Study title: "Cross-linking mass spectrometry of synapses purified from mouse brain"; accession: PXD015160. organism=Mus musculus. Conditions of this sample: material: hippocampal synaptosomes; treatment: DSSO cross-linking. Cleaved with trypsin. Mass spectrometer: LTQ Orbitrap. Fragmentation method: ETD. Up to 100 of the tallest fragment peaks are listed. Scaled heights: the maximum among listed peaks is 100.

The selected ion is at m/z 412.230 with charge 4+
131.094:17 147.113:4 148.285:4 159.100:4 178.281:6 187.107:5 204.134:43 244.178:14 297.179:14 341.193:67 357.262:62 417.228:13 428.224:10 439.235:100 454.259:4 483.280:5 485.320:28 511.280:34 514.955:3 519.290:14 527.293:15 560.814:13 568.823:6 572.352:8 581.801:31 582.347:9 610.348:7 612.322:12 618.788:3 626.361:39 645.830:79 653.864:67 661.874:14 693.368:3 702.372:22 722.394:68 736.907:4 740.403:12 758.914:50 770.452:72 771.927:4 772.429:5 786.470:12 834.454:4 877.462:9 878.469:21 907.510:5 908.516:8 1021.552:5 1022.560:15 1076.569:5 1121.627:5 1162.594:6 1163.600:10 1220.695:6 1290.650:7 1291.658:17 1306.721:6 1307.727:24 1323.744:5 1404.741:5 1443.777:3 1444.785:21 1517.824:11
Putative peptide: SVHSVVNHTPSQLLK
Conf.: 99%
Explained intensity: 84%
Bonds covered: 13 of 14
Protein match: Polypeptide N-acetylgalactosaminyltransferase (Galnt9, G3X942)
Position in protein: 171-185
Observed mass: 1644.891 Da
Fragment ions:
439.235,c8 2+
645.830,c12 2+
770.452,z7
722.394,z13 2+
341.193,c3
653.864,z12 2+
357.262,z3
758.914,c14 2+
204.134,c2
626.361,c6
511.280,z9 2+
581.801,c11 2+
485.320,z4
1307.727,z12+H
702.372,c13 2+
1444.785,z13+H
131.094,z1
527.293,c5
1022.560,z9+H
244.178,z2
560.814,z10 2+
786.470,y7
740.403,c7
428.224,c4
877.462,c8
572.352,z5
908.516,z8+H
610.348,z11 2+
1290.650,c12
1162.594,c11
1220.695,z11+H
1306.721,z12
772.429,z14 2+ isotope
1121.627,z10+H
907.510,z8
1021.552,z9
454.259,z8 2+
147.113,y1
771.927,z14 2+
514.955,z14 3+
1443.777,z13